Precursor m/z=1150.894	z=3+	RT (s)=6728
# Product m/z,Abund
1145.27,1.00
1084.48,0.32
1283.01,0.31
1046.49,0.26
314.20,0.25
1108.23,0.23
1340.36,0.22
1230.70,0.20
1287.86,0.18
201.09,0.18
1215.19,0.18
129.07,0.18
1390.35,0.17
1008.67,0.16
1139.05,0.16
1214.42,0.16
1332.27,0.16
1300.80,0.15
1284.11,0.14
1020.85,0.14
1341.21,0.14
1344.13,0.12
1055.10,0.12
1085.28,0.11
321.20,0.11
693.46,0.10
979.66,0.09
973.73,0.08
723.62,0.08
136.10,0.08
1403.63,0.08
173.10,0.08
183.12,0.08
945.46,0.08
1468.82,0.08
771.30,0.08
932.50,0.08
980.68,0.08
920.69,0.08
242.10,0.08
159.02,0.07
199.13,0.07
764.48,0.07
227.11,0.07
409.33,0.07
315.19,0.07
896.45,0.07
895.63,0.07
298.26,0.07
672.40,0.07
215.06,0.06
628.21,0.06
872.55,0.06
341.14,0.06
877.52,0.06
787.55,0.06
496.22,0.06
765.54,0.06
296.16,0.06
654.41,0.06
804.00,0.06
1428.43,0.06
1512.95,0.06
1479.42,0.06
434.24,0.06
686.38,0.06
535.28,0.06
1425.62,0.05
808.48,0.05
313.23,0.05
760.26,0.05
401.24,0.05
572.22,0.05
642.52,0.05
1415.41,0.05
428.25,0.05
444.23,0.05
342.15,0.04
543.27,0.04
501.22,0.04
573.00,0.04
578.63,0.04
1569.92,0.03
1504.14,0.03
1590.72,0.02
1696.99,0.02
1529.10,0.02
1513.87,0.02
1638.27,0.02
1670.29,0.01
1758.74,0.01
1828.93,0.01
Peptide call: EALLSSAVDHGSDEARFWQDLMN[Deamidated]IAGTTLSSK
Confidence: 45%
Other candidates: EALLSSAVDHGSDEARFWQ[Deamidated]DLMNIAGTTLSSK [25%]; EALLSSAVDHGSDEARFWQDLMNIAGTTLSSK via the M+1 peak [10%]
Precursor neutral mass: 3449.660 Da
Fragment annotation, taking the likeliest candidate:
- 129.07: y1-H2O
- 159.02: immonium W
- 173.10: a2
- 183.12: b2-H2O
- 201.09: b2
- 296.16: b3-H2O
- 314.20: b3
- 321.20: y3
- 409.33: b4-H2O
- 434.24: y4
- 496.22: b5-H2O
- 535.28: y5
- 654.41: b7-H2O
- 672.40: b7
- 693.46: y7
- 764.48: y8
- 771.30: b8
- 877.52: y9
- 1020.85: y18²⁺
- 1046.49: y29³⁺
- 1084.48: y30³⁺
- 1108.23: b20²⁺ or y31³⁺
- 1145.27: precursor-H2O³⁺
- 1214.42: y22²⁺
- 1283.01: y23²⁺
- 1287.86: b23²⁺
- 1344.13: b24²⁺
- 1390.35: y25²⁺
- 1425.62: y26²⁺
- 1512.95: y28²⁺

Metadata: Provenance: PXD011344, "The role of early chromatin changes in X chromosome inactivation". Organism of origin: Mus musculus. Recorded for this sample: strain: TX1072 female embryonic stem cell line or derived clone; material: embryonic stem cell nuclear extract; extract: anti-FLAG immunoprecipitation, on-bead digest. The digestion used trypsin. Acquired on Orbitrap Fusion with HCD. Fragments were measured at unit resolution, so match them within 0.5 m/z.